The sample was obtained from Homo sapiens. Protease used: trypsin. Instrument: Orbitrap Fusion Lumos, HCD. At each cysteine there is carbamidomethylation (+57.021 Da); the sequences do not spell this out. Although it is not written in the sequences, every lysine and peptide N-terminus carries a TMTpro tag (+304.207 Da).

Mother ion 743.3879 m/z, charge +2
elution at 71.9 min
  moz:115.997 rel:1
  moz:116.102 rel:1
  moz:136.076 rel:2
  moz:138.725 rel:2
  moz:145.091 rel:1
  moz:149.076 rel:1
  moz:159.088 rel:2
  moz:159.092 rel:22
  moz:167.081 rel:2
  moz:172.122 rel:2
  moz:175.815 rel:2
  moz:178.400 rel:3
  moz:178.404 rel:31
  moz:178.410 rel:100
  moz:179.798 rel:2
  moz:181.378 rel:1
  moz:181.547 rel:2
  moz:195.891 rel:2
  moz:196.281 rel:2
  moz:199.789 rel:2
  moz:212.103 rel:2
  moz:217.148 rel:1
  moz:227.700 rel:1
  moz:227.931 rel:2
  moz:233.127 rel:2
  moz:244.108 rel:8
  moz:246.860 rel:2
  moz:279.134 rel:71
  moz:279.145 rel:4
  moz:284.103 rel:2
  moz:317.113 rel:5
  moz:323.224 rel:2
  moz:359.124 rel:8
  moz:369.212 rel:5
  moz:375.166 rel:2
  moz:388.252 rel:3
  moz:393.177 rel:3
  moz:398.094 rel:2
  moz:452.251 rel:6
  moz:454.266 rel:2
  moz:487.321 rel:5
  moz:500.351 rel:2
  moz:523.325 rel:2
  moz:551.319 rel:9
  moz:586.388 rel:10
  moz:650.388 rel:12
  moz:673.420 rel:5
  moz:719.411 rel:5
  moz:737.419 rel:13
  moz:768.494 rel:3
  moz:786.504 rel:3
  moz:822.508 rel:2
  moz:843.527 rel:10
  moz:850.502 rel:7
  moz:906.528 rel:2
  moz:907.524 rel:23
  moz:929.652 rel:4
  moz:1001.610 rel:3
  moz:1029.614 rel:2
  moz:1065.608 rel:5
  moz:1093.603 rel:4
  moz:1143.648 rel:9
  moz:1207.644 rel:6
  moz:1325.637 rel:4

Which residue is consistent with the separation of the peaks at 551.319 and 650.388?
The spacing comes out at 99.069. That corresponds to valine (V), residue mass 99.068.

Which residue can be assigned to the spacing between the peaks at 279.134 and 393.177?
gap=114.043; residue=asparagine (N); residue mass=114.043

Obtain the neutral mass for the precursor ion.
The value is 1484.761 Da, the product of (m/z − 1.00728) and 2.

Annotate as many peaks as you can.
279.134: y2, 393.177: y3, 452.251: b1, 551.319: b2, 650.388: b3, 737.419: b4, 850.502: b5, 907.524: b6, 1093.603: b7, 1207.644: b8, 375.166: y3-H2O, 487.321: b2-CH4SO, 586.388: b3-CH4SO, 673.420: b4-CH4SO, 719.411: b4-H2O, 786.504: b5-CH4SO, 843.527: b6-CH4SO, 1143.648: b8-CH4SO, 523.325: a2, 822.508: a5, 1065.608: a7, 136.076: Imm-Y, 159.092: Imm-W

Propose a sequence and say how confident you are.
  M[Oxidation]VVSIGWNPY: 0.99

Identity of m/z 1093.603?
The signal at m/z 1093.603 corresponds to b7, namely the first 7 residues (MVVSIGW), charge 1+.

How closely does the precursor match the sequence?
The m/z should be 743.3902 in theory, so the error is -3.1 ppm.